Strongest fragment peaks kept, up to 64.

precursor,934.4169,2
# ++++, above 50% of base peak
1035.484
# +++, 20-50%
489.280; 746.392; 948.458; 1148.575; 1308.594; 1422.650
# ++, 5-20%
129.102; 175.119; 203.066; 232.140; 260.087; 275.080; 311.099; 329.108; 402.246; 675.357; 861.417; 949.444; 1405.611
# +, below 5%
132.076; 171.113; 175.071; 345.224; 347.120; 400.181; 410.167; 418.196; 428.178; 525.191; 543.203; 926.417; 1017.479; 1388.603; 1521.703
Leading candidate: SDGSVNC[Carbamidomethyl]ISSDALC[Carbamidomethyl]GLGR
Reliability: 0.99
Competing matches: none close
Chemical formula: C72H122N24O30S2
Monoisotopic mass: 1866.8200 Da
Bond coverage: 15 of 17
Observed mass: 1866.819 Da
Residues the ladder does not order: S1-D2, L13-C14
Annotation: GL internal 171.113, a2 175.071, y1 175.119, b2 203.066, y2 232.140, b3 260.087, NC[Carbamidomethyl] internal 275.080, b4-H2O 329.108, y3 345.224, b4 347.120, y4 402.246, b5-H2O 428.178, b6-NH3 543.203, y6 675.357, y7 746.392, y8 861.417, y9 948.458, y10-H2O 1017.479, y10 1035.484, y11 1148.575, y12 1308.594, y13-NH3 1405.611, y13 1422.650, y14 1521.703

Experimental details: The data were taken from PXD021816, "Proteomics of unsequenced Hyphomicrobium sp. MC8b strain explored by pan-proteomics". The sample was sourced from Hyphomicrobium sp. MC8b. Recorded for this sample: strain: MC8b; material: cells; medium: mineral minimal medium; time: exponential phase; genome: PRJEB40967. Cleavage enzyme: trypsin. Acquisition was done on Q Exactive HF.